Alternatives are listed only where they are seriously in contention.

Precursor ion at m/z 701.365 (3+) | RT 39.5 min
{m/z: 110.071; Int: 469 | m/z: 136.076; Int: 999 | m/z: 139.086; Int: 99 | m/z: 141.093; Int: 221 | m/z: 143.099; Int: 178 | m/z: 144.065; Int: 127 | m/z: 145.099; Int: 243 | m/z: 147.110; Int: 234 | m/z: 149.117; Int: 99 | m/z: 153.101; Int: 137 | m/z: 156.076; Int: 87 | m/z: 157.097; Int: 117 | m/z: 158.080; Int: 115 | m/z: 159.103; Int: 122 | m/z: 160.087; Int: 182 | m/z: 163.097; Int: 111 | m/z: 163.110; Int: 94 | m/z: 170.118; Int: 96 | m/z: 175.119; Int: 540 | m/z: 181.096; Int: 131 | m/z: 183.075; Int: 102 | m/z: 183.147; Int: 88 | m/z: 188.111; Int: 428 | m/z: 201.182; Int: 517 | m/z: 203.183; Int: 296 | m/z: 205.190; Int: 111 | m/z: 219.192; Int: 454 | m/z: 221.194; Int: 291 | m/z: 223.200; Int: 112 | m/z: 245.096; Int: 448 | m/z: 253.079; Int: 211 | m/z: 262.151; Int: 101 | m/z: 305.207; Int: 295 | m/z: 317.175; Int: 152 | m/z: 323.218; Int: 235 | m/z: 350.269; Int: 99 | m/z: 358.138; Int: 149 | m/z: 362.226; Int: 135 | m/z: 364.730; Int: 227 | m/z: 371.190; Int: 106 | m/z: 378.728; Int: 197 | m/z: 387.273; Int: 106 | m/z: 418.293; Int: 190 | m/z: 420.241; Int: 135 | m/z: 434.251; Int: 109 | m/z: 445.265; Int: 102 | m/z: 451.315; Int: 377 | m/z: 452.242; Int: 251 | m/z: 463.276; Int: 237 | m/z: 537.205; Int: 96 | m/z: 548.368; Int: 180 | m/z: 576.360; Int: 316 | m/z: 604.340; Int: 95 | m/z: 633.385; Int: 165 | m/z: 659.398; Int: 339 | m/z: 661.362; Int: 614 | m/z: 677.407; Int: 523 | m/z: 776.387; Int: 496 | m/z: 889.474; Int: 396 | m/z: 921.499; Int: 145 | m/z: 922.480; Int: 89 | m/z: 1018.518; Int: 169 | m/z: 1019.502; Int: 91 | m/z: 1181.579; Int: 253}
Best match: (+304.21)-GTLTPM(+15.99)YELDGTQLSR [99%]
Mods: an iTRAQ 8-plex tag on the N-terminus and oxidation on M6
Formula: C83[13C]7H148N23[15N]O31S
Bonds covered: 11 of 15
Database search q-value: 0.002
Measured neutral mass: 2101.073 Da
Order not fixed by the main ion series: G1-T2, P5-M6, T12-L14
Peaks accounted for: 175.119: y1 | 262.151: y2 | 604.340: y5 | 661.362: y6 | 776.387: y7 | 889.474: y8 | 1018.518: y9 | 1181.579: y10 | 463.276: b2 | 576.360: b3 | 677.407: b4 | 921.499: b6 | 445.265: b2-H2O | 659.398: b4-H2O | 548.368: a3 | 537.205: internal PM(+15.99)YE | 136.076: imm Y

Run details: The sample was obtained from Penaeus vannamei. The protease here was trypsin. MS instrument: Q Exactive HF.